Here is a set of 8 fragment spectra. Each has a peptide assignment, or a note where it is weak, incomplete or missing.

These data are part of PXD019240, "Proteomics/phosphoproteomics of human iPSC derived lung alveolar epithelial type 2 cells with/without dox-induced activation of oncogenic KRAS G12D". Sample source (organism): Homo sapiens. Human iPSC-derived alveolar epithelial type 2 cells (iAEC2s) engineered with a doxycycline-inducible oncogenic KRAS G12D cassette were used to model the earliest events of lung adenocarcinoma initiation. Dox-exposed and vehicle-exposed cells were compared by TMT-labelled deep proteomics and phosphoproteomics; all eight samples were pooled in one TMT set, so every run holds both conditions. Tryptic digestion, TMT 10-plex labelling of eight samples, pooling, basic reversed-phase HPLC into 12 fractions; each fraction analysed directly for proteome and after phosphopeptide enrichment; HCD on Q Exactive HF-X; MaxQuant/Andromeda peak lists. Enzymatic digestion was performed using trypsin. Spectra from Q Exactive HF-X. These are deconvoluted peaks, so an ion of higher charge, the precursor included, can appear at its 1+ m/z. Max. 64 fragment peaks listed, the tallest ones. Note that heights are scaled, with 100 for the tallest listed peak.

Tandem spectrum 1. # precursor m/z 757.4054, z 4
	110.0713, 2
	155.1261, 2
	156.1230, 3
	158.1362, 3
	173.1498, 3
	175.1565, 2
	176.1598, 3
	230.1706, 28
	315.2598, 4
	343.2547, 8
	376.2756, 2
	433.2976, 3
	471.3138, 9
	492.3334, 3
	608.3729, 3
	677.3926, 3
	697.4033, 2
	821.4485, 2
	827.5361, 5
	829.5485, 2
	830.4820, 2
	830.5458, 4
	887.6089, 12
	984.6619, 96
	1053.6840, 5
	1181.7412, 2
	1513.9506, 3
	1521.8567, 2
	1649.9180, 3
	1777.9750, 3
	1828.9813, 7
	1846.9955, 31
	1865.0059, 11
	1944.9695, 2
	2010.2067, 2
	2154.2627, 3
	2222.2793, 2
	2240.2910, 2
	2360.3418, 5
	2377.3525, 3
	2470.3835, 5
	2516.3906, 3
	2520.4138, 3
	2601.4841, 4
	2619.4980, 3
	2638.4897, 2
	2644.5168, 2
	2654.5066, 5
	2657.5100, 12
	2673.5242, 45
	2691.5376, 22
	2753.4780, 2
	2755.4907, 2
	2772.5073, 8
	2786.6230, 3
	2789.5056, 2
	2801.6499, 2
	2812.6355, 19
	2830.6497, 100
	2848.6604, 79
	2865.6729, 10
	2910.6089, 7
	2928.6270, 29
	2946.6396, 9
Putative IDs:
#1 [TMT6plex]-LQHS[Phospho]GSTNK[TMT6plex]QQQS[Phospho]PPK[TMT6plex]GK[TMT6plex] | good
#2 [TMT6plex]-LQHSGS[Phospho]TNK[TMT6plex]QQQS[Phospho]PPK[TMT6plex]GK[TMT6plex] | speculative
Too few site-determining ions to place the modification firmly.
Mods: a TMT 6/10/11-plex tag on the N-terminus, phosphorylation on S4, a TMT 6/10/11-plex tag on K9, phosphorylation on S13, a TMT 6/10/11-plex tag on K16 and a TMT 6/10/11-plex tag on K18
Chemical formula: C113[13C]16H218N32[15N]4O42P2
Matched intensity: 30%
Neutral mass: 3025.592 Da
Order not fixed by the main ion series: S4-S13, P15-K16
Interpreted peaks (first sequence): 984.6619 is y5, 230.1706 is intact tag, 887.6089 is y4, 471.3138 is b2, 343.2547 is b1, 1053.6840 is y6-H3PO4, 315.2598 is a1, 433.2976 is y2, 2154.2627 is y14-H3PO4, 1649.9180 is b11-H3PO4, 1777.9750 is b12-H3PO4, 608.3729 is b3, 677.3926 is b4-H3PO4, 1944.9695 is b13-H3PO4, 2010.2067 is y12-H3PO4, 697.4033 is b9-H3PO4^2+, 1521.8567 is b10-H3PO4, 1181.7412 is y7-H3PO4, 376.2756 is y1, 110.0713 is imm H, 821.4485 is b6-H3PO4

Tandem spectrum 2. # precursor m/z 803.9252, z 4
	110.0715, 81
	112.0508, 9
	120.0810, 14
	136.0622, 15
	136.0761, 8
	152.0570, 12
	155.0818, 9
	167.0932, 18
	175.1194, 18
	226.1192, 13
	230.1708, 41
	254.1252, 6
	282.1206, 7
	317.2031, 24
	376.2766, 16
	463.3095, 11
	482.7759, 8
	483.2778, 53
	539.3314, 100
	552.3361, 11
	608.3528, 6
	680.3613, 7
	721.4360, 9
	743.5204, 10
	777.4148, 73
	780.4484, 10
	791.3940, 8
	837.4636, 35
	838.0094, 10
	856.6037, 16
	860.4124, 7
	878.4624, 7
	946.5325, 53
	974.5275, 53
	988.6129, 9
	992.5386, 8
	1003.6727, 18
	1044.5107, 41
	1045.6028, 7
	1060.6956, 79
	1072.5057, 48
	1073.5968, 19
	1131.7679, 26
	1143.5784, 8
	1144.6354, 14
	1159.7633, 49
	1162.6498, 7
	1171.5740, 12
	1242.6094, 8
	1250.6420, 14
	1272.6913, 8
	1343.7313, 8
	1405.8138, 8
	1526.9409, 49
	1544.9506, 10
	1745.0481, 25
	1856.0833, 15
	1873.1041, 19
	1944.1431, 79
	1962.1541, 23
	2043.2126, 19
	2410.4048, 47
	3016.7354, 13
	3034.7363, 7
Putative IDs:
#1 [TMT6plex]-SPS[Phospho]PLSGHVAQAFPTK[TMT6plex]LHLS[Phospho]PPLGR | firm
Mods: a TMT 6/10/11-plex tag on the N-terminus, phosphorylation on S3, a TMT 6/10/11-plex tag on K16 and phosphorylation on S20
Chemical formula: C134[13C]8H230N36[15N]2O42P2
Matched intensity: 56%
Neutral mass: 3211.672 Da
Order not fixed by the main ion series: P2-L5, S6-H8, Q11-S20, P21-G24
Interpreted peaks: 539.3314 is y5, 110.0715 is imm H, 1944.1431 is y16-H3PO4, 483.2778 is b3-H3PO4, 974.5275 is b8-H3PO4, 1526.9409 is y12-H3PO4, 1072.5057 is b8, 230.1708 is intact tag, 1044.5107 is a8, 837.4636 is b7-H3PO4, 1745.0481 is y14-H3PO4, 317.2031 is b1, 1073.5968 is b9-H3PO4, 2043.2126 is y17-H3PO4, 1873.1041 is y15-H3PO4, 175.1194 is y1, 120.0810 is imm F, 1144.6354 is b10-H3PO4, 1171.5740 is b9, 780.4484 is b6-H3PO4, 721.4360 is y7-H3PO4, 1242.6094 is b10, 1343.7313 is b12-H3PO4, 1272.6913 is b11-H3PO4, 791.3940 is b5, 1143.5784 is a9, 860.4124 is b6-H2O, 282.1206 is int(SGH), 608.3528 is y6-H3PO4

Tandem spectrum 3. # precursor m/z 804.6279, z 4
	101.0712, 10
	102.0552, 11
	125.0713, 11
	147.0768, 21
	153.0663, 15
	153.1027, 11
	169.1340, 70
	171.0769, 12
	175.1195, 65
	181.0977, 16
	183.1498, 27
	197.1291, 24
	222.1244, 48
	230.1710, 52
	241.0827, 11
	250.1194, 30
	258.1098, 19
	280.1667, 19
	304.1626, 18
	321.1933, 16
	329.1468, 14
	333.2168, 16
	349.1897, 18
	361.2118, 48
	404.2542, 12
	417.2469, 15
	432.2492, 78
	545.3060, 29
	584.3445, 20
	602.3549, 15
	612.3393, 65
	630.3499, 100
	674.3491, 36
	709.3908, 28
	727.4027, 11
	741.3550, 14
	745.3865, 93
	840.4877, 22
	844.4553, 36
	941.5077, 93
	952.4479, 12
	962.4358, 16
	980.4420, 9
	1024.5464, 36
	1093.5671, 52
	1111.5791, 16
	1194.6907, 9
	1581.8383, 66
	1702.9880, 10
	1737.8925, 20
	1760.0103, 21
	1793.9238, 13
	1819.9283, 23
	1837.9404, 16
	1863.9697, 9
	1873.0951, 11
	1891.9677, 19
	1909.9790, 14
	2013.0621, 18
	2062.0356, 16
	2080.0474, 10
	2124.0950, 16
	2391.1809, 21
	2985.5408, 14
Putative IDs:
#1 [TMT6plex]-MAPTPIPTRS[Phospho]PSDSSTAST[Phospho]PVAEQIER | tentative
#2 [TMT6plex]-MAPTPIPTRSPS[Phospho]DSSTAST[Phospho]PVAEQIER | speculative
#3 [TMT6plex]-MAPTPIPTRSPSDSS[Phospho]TAST[Phospho]PVAEQIER | speculative
#4 [TMT6plex]-MAPTPIPTRSPSDS[Phospho]STAST[Phospho]PVAEQIER | speculative
Too few site-determining ions to place the modification firmly.
Neutral mass: 3214.482 Da
Interpreted peaks (first sequence): 630.3499 is b4, 941.5077 is y8, 745.3865 is y6, 432.2492 is b2, 169.1340 is int(PV-CO), 175.1195 is y1, 612.3393 is b4-H2O, 230.1710 is intact tag, 361.2118 is b1, 1024.5464 is y9-H3PO4, 844.4553 is y7, 674.3491 is y5, 545.3060 is y4, 709.3908 is b5-H2O, 197.1291 is int(PV), 840.4877 is b6, 258.1098 is int(EQ), 304.1626 is y2, 333.2168 is a1, 1837.9404 is b16-H3PO4, 1111.5791 is y10-H3PO4, 417.2469 is y3, 602.3549 is a4, 329.1468 is int(AEQ), 404.2542 is a2, 102.0552 is imm E, 727.4027 is b5, 101.0712 is imm Q, 1194.6907 is b9

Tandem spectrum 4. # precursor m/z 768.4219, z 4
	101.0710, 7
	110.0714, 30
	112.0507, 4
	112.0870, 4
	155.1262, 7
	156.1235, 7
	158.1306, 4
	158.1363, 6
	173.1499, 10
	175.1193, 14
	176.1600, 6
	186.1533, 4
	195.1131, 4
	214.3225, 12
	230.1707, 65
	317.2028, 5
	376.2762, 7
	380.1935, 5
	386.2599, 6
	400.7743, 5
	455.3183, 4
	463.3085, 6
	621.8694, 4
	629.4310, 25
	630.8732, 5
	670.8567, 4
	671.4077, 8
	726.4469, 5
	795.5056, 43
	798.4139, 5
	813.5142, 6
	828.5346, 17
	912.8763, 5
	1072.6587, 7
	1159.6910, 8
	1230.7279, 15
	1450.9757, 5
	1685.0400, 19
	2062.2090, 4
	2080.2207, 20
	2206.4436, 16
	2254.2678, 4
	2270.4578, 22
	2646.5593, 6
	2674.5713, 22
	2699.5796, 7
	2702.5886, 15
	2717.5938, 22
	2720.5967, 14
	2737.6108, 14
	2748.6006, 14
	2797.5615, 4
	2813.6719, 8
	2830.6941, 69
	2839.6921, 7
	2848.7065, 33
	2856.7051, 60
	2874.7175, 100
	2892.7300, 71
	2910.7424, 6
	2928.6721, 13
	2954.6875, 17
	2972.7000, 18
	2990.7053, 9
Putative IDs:
#1 [TMT6plex]-SGPK[TMT6plex]PFSAPK[TMT6plex]PQTS[Phospho]PS[Phospho]PK[TMT6plex]R | good
#2 [TMT6plex]-SGPK[TMT6plex]PFSAPK[TMT6plex]PQT[Phospho]SPS[Phospho]PK[TMT6plex]R | speculative
#3 [TMT6plex]-SGPK[TMT6plex]PFSAPK[TMT6plex]PQT[Phospho]S[Phospho]PSPK[TMT6plex]R | speculative
Too few site-determining ions to place the modification firmly.
Mods: a TMT 6/10/11-plex tag on the N-terminus, a TMT 6/10/11-plex tag on K4, a TMT 6/10/11-plex tag on K10, phosphorylation on S14, phosphorylation on S16 and a TMT 6/10/11-plex tag on K18
Chemical formula: C121[13C]16H226N30[15N]4O40P2
Matched intensity: 25%
Neutral mass: 3069.658 Da
Order not fixed by the main ion series: G2-K4, P5-F6, P9-K10, P11-S16, P17-K18
Interpreted peaks (first sequence): 230.1707 is intact tag, 795.5056 is y5-H3PO4, 629.4310 is y3, 2080.2207 is b14-H3PO4, 1685.0400 is b10, 828.5346 is b4, 1230.7279 is b8, 175.1193 is y1, 1159.6910 is b7, 101.0710 is imm Q, 1072.6587 is b6, 317.2028 is b1, 112.0870 is imm R-NH3

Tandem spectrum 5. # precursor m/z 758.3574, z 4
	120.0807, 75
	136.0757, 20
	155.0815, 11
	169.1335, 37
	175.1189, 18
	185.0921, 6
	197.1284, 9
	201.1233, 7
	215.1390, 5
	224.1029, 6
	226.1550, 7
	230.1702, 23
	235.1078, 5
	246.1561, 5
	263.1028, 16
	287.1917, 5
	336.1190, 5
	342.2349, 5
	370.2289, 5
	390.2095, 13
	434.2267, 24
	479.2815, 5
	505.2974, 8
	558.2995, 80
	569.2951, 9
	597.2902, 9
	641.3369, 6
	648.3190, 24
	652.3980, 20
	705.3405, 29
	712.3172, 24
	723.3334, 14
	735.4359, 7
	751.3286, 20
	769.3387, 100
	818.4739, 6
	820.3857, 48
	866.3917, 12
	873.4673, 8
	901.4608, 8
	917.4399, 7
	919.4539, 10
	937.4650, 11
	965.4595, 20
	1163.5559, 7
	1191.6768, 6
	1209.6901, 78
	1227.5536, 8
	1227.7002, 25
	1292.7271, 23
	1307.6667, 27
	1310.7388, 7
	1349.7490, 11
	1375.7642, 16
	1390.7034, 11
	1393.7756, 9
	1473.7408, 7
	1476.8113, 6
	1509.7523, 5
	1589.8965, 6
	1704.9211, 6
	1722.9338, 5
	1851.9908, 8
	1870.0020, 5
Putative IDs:
#1 [TMT6plex]-GM[Oxidation]YDGPVFDLT[Phospho]TTPK[TMT6plex]GGT[Phospho]PAGSAR | tentative
#2 [TMT6plex]-GM[Oxidation]YDGPVFDLTTT[Phospho]PK[TMT6plex]GGT[Phospho]PAGSAR | tentative
#3 [TMT6plex]-GM[Oxidation]YDGPVFDLTT[Phospho]TPK[TMT6plex]GGT[Phospho]PAGSAR | speculative
Too few site-determining ions to place the modification firmly.
Neutral mass: 3029.400 Da
Interpreted peaks (first sequence): 769.3387 is b5, 558.2995 is y6, 1209.6901 is y11-H3PO4, 120.0807 is imm F, 169.1335 is int(PV-CO), 705.3405 is b5-CH4SO, 1307.6667 is y11, 712.3172 is b4, 648.3190 is b4-CH4SO, 434.2267 is b2, 230.1702 is intact tag, 136.0757 is imm Y, 965.4595 is b7, 751.3286 is b5-H2O, 175.1189 is y1, 263.1028 is int(FD), 390.2095 is y4, 866.3917 is b6, 937.4650 is a7, 155.0815 is int(GP), 1390.7034 is y12-H2O, 569.2951 is a3, 197.1284 is int(PV), 597.2902 is b3, 901.4608 is b7-CH4SO, 1227.5536 is b9, 1310.7388 is y12-H3PO4, 1163.5559 is b9-CH4SO, 641.3369 is y7-H3PO4, 287.1917 is b1, 246.1561 is y2, 235.1078 is int(FD-CO), 370.2289 is b2-CH4SO, 336.1190 is int(YDG), 1509.7523 is y13

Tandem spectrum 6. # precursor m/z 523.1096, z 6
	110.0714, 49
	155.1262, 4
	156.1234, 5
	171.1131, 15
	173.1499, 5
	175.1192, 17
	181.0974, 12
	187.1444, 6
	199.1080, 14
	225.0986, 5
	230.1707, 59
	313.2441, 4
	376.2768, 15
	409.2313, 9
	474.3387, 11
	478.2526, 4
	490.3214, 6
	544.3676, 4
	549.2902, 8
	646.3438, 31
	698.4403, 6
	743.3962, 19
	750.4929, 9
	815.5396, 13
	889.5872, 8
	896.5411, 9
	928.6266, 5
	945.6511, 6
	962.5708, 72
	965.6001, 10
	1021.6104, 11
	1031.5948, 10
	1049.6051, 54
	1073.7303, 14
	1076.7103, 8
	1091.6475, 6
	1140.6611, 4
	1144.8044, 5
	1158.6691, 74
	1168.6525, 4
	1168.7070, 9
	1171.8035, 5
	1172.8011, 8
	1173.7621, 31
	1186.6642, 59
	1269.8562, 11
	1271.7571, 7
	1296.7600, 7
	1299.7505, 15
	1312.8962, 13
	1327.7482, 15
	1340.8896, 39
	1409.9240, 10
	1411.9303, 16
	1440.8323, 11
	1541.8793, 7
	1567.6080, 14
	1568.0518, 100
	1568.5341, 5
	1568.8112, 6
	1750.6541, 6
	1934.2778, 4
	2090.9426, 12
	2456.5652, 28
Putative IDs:
#1 [TMT6plex]-K[TMT6plex]YPDSHLPTLGSK[TMT6plex]T[Phospho]PPAS[Phospho]PHR | tentative
#2 [TMT6plex]-K[TMT6plex]YPDSHLPTLGS[Phospho]K[TMT6plex]TPPAS[Phospho]PHR | speculative
#3 [TMT6plex]-K[TMT6plex]YPDSHLPT[Phospho]LGSK[TMT6plex]TPPAS[Phospho]PHR | speculative
Too few site-determining ions to place the modification firmly.
Neutral mass: 3132.614 Da
Interpreted peaks (first sequence): 1158.6691 is a6, 962.5708 is b4, 230.1707 is intact tag, 1186.6642 is b6, 1049.6051 is b5, 110.0714 is imm H, 646.3438 is y6-H3PO4, 743.3962 is y7-H3PO4, 175.1192 is y1, 1299.7505 is b7, 1021.6104 is a5, 1031.5948 is b5-H2O, 409.2313 is y3, 750.4929 is b2, 549.2902 is y5-H3PO4, 1271.7571 is a7, 478.2526 is y4-H3PO4, 1168.6525 is b6-H2O

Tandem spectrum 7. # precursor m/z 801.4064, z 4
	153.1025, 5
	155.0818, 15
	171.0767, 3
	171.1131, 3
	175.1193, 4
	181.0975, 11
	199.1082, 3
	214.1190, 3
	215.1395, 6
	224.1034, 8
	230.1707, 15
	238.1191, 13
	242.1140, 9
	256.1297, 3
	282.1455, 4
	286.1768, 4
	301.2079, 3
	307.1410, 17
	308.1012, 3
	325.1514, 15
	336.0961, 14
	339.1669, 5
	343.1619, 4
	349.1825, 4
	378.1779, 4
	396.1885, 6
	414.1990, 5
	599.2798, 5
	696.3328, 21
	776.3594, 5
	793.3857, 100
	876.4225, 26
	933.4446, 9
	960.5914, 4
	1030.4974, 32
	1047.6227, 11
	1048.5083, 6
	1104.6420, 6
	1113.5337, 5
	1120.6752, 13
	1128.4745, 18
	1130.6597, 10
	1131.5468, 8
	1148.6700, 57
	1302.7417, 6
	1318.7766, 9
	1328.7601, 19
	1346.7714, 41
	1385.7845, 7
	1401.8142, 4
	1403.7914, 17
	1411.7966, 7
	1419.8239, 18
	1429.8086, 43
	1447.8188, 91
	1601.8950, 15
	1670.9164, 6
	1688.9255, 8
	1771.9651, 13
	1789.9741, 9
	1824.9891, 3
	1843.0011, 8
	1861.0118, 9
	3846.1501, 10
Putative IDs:
#1 [TMT6plex]-AGK[TMT6plex]SGTSTPTTPGSTAITPGT[Phospho]PPSYSSR | firm
Mods: a TMT 6/10/11-plex tag on the N-terminus, a TMT 6/10/11-plex tag on K3 and phosphorylation on T21
Chemical formula: C128[13C]8H223N34[15N]2O50P
Matched intensity: 85%
Neutral mass: 3201.596 Da
Order not fixed by the main ion series: G2-T6, P9-T10, P12-G13, I17-T18, P19-T21, S24-Y25
Interpreted peaks: 793.3857 is y7, 1447.8188 is b11, 1148.6700 is b8, 1429.8086 is b11-H2O, 1346.7714 is b10, 1030.4974 is y10-H3PO4, 876.4225 is y8-H3PO4, 696.3328 is y6, 1328.7601 is b10-H2O, 1128.4745 is y10, 1419.8239 is a11, 230.1707 is intact tag, 155.0818 is int(PG), 1601.8950 is b13, 336.0961 is int(PGT[Phospho]), 1771.9651 is b15-H2O, 1120.6752 is a8, 238.1191 is int(TPG-H2O), 1047.6227 is b7, 181.0975 is int(TP-H2O), 1130.6597 is b8-H2O, 1861.0118 is b16, 933.4446 is y9-H3PO4, 242.1140 is int(PGS), 1318.7766 is a10, 1789.9741 is b15, 1688.9255 is b14, 1131.5468 is y11-H3PO4, 224.1034 is int(PGS-H2O), 1843.0011 is b16-H2O, 1670.9164 is b14-H2O, 215.1395 is int(IT), 414.1990 is int(PGSTA), 776.3594 is y7-NH3, 599.2798 is y5, 175.1193 is y1, 343.1619 is int(TPGS), 282.1455 is int(PPS), 960.5914 is b6, 349.1825 is y3, 286.1768 is int(TAI), 199.1082 is int(TP), 301.2079 is b1, 256.1297 is int(TPG), 171.1131 is int(TP-CO)

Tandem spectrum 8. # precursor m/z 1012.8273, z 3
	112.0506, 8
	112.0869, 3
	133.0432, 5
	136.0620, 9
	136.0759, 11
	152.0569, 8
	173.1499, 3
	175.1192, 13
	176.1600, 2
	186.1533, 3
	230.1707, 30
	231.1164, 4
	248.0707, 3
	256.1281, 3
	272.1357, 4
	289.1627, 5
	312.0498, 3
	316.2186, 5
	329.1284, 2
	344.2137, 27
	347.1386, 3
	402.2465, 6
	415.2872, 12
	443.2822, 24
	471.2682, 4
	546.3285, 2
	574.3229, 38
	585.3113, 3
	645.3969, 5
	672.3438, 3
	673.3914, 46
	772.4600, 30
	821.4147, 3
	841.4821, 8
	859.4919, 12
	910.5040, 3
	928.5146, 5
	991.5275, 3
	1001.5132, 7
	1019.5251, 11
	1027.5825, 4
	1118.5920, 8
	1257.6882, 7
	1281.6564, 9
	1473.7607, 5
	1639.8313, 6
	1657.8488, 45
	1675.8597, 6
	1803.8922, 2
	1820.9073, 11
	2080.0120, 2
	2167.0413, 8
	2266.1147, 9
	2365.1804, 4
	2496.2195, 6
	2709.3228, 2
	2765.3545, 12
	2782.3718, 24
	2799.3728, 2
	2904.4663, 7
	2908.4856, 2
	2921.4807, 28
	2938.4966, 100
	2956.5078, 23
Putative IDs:
#1 [TMT6plex]-NVMVVSC[Carbamidomethyl]VYPSSEK[TMT6plex]NNSNS[Phospho]LNR | good
Mods: a TMT 6/10/11-plex tag on the N-terminus, carbamidomethylation on C7, a TMT 6/10/11-plex tag on K14 and phosphorylation on S19
Chemical formula: C118[13C]8H209N34[15N]2O44PS2
Matched intensity: 62%
Neutral mass: 3035.460 Da
Order not fixed by the main ion series: P10-S19
Interpreted peaks: 673.3914 is b4, 1657.8488 is y13-H3PO4, 574.3229 is b3, 772.4600 is b5, 230.1707 is intact tag, 344.2137 is b1, 443.2822 is b2, 175.1192 is y1, 415.2872 is a2, 859.4919 is b6, 1820.9073 is y14-H3PO4, 1019.5251 is b7, 136.0759 is imm Y, 2266.1147 is y18-H3PO4, 1281.6564 is b9, 841.4821 is b6-H2O, 1118.5920 is b8, 2167.0413 is y17-H3PO4, 1257.6882 is y9-H3PO4, 1001.5132 is b7-H2O, 2496.2195 is y20-H3PO4, 402.2465 is y3, 289.1627 is y2, 1473.7607 is y11-H3PO4, 645.3969 is a4, 133.0432 is imm C(cam), 316.2186 is a1, 471.2682 is y4-H3PO4, 272.1357 is y2-NH3, 231.1164 is int(VM), 2365.1804 is y19-H3PO4, 248.0707 is int(SC[Carbamidomethyl]), 585.3113 is y5-H3PO4, 347.1386 is int(VSC[Carbamidomethyl]), 991.5275 is a7, 112.0869 is imm R-NH3, 672.3438 is y6-H3PO4, 2080.0120 is y16-H3PO4, 329.1284 is int(VSC[Carbamidomethyl]-H2O), 546.3285 is a3